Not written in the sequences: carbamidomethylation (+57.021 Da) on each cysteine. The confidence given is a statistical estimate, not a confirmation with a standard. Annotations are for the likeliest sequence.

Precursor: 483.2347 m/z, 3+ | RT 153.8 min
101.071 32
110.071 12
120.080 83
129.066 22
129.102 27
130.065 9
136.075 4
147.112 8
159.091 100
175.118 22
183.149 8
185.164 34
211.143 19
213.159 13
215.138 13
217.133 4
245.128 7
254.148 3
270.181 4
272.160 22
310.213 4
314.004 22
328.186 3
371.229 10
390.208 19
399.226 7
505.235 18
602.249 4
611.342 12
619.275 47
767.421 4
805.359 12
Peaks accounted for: 101.07 [Imm-Q], 120.08 [Imm-F], 159.09 [Imm-W], 175.12 [y1], 185.16 [a2], 213.16 [b2], 217.13 [int PF-CO], 245.13 [int PF], 328.19 [b3], 371.23 [a4], 390.21 [y3], 399.23 [b4], 505.24 [y4], 602.25 [y5-NH3], 619.28 [y5], 805.36 [y6]
Call: LVDAPFWNDSQR [high]
Mods: none
Formula: C65H94N18O20
Mass error: -4.8 ppm
Share of listed intensity explained: 69%
Bonds covered: 8 of 11
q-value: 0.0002
Protein: DUF2789 domain-containing protein (PP_5432, A0A140FVX8)
Measured neutral mass: 1446.682 Da
Order taken from the database: L1-V2, P5-F6, S10-Q11

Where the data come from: The material is from Pseudomonas putida KT2440. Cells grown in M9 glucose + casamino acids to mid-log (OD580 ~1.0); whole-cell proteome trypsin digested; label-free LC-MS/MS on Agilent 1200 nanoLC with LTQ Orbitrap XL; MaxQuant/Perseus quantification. Experimental condition: strain: PaW85 (KT2440 isogenic); material: whole cells; genotype: rluA deletion; medium: M9 glucose + casamino acids; time: mid-log phase. Digestion protease: trypsin. Acquisition was done on LTQ Orbitrap XL.